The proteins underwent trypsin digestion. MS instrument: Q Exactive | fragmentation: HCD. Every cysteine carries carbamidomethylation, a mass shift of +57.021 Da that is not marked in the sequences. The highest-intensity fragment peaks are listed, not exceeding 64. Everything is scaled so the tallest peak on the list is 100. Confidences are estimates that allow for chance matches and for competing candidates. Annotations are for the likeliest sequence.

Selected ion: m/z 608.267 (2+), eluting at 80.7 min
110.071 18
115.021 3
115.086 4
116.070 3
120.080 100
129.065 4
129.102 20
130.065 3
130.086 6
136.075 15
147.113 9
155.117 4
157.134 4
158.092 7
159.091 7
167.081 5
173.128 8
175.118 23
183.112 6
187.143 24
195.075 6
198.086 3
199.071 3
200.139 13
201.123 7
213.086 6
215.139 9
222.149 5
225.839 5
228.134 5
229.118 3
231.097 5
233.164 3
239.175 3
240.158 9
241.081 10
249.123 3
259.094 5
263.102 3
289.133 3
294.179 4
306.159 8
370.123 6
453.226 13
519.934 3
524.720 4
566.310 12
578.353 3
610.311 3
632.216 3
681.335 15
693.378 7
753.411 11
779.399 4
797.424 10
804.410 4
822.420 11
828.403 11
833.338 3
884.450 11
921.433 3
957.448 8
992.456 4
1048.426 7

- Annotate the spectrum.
  175.118 y1, 306.159 y2, 453.226 y3, 566.310 y4, 681.335 y5, 828.403 y6, 957.448 y7, 259.094 b2, 158.092 y1-NH3, 289.133 y2-NH3, 241.081 b2-H2O, 370.123 b3-H2O, 632.216 b5-H2O, 231.097 a2, 201.123 DL-CO internal, 229.118 DL internal, 263.102 FD internal, 120.080 F immonium

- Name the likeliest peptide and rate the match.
  EEEFDLFMR
Reliability: 99%

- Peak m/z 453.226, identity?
  At m/z 453.226 the ion is y3, which denotes the last 3 residues (FMR), charge 1+.

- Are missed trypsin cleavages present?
  No.

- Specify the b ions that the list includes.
  b2.

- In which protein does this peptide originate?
  SWI/SNF-related matrix-associated actin-dependent regulator of chromatin subfamily A member 2 (SMARCA2, P51531), residues 1247 to 1255 (not unique: other genes encoding it, 1).